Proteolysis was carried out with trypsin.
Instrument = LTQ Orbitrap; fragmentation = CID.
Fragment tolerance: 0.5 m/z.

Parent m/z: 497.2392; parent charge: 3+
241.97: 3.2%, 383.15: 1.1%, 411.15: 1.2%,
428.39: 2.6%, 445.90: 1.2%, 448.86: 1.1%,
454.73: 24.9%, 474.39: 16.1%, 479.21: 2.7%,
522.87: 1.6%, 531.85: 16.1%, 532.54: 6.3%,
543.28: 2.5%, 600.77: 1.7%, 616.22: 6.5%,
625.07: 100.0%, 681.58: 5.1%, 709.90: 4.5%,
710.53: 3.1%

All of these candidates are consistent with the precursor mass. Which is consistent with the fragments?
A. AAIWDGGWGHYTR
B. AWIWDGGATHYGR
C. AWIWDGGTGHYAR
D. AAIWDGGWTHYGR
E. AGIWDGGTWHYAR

Result: E, AGIWDGGTWHYAR. The counts of b and y ions that match are 1 for A, 2 for B, 1 for C, 2 for D and 10 for E.

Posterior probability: 99%
Assigned peaks: 428.39: b4, 454.73: y11^3, 474.39: y8^2, 531.85: y9^2, 543.28: b5, 625.07: y10^2, 681.58: y11^2, 709.90: y12^2